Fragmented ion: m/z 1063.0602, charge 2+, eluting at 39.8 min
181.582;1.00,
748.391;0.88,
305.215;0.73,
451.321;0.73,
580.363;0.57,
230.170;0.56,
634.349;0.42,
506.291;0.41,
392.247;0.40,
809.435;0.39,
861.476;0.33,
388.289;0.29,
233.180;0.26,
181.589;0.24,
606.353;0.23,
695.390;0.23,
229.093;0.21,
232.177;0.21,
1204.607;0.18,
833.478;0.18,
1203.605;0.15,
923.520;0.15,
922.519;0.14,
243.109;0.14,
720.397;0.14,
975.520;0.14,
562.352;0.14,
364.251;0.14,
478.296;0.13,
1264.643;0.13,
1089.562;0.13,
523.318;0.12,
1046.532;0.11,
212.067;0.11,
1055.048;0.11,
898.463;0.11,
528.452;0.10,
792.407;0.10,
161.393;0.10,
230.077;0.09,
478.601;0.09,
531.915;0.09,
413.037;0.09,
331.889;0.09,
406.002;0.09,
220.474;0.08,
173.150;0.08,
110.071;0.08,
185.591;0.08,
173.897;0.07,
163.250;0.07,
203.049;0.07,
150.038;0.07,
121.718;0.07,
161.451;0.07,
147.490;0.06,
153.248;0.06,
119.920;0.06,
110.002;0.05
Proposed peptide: (tmtpro)-SNQNINNNINDEK(tmtpro)
Match confidence: 99%
Close rivals: none close
PTMs: a TMTpro tag on the N-terminus and a TMTpro tag on K13
Calculated monoisotopic mass: 2124.1057 Da
Mass error: +0.1 ppm
Share of listed intensity explained: 62%
Bond coverage: 12 of 12
Protein: Activator of Hsp90 ATPase (PF3D7_0306200, O97244)
Taxon: Plasmodium falciparum
Measured neutral mass: 2124.106 Da
Stretches of unproven order: none
Ion assignments:
181.582;1.00 <unassigned>,
748.391;0.88 <b4>,
305.215;0.73 <cleaved tag>,
451.321;0.73 <y1>,
580.363;0.57 <y2>,
230.170;0.56 <unassigned>,
634.349;0.42 <b3>,
506.291;0.41 <b2>,
392.247;0.40 <b1>,
809.435;0.39 <y4>,
861.476;0.33 <b5>,
388.289;0.29 <unassigned>,
233.180;0.26 <unassigned>,
181.589;0.24 <unassigned>,
606.353;0.23 <a3>,
695.390;0.23 <y3>,
229.093;0.21 <int. NN>,
232.177;0.21 <unassigned>,
1204.607;0.18 <b8 isotope>,
833.478;0.18 <a5>,
1203.605;0.15 <b8>,
923.520;0.15 <y5 isotope>,
922.519;0.14 <y5>,
243.109;0.14 <int. NQ>,
720.397;0.14 <a4>,
975.520;0.14 <b6>,
562.352;0.14 <y2-H2O>,
364.251;0.14 <a1>,
478.296;0.13 <a2>,
1264.643;0.13 <y8>,
1089.562;0.13 <b7>,
523.318;0.12 <unassigned>,
1046.532;0.11 <unassigned>,
212.067;0.11 <unassigned>,
1055.048;0.11 <unassigned>,
898.463;0.11 <unassigned>,
528.452;0.10 <unassigned>,
792.407;0.10 <y4-NH3>,
161.393;0.10 <unassigned>,
230.077;0.09 <int. ND>,
478.601;0.09 <unassigned>,
531.915;0.09 <unassigned>,
413.037;0.09 <unassigned>,
331.889;0.09 <unassigned>,
406.002;0.09 <unassigned>,
220.474;0.08 <unassigned>,
173.150;0.08 <unassigned>,
110.071;0.08 <unassigned>,
185.591;0.08 <unassigned>,
173.897;0.07 <unassigned>,
163.250;0.07 <unassigned>,
203.049;0.07 <unassigned>,
150.038;0.07 <unassigned>,
121.718;0.07 <unassigned>,
161.451;0.07 <unassigned>,
147.490;0.06 <unassigned>,
153.248;0.06 <unassigned>,
119.920;0.06 <unassigned>,
110.002;0.05 <unassigned>

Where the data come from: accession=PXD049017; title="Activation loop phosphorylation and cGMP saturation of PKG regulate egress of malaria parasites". Material from Plasmodium falciparum 3D7 was analysed. Digestion of the proteins employed trypsin. For these measurements the instrument was Orbitrap Eclipse and fragmentation was done by HCD.